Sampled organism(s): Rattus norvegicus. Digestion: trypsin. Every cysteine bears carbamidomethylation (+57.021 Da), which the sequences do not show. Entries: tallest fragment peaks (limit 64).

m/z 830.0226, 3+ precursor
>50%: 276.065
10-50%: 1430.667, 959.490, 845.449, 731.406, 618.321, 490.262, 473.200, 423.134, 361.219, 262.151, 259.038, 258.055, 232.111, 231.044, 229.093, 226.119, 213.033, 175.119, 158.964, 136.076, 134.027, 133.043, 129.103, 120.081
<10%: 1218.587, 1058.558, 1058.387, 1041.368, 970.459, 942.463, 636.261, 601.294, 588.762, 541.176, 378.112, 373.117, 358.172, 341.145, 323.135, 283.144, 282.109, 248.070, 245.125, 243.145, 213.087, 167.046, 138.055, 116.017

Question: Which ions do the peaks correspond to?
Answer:
y1 +R: 175.119
y2 +S: 262.151
y3 +V: 361.219
y4 +E: 490.262
y5 +Q: 618.321
y6 +L: 731.406
y7 +N: 845.449
y8 +N: 959.490
y9 +V: 1058.558
y10 +C: 1218.587
y12 +PD: 1430.667
b2 +CN[+0.9840]: 276.065
b3 +F: 423.134
b8: 1058.387
y2-NH3: 245.125
y5-NH3: 601.294
y8-NH3: 942.463
b2-H2O: 258.055
b2-NH3: 259.038
b8-NH3: 1041.368
a1: 133.043
a2: 248.070
internal DP: 213.087
internal NN: 229.093
internal NK: 243.145
internal DNK: 358.172
internal PDC: 373.117
internal DNKD: 473.200
imm. F: 120.081
imm. Y: 136.076

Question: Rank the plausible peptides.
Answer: CN[+0.9840]FYDNKDPDCVNNLQEVSR
Confidence: 99%
Close rivals: none

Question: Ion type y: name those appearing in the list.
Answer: y1, y2, y3, y4, y5, y6, y7, y8, y9, y10 and y12.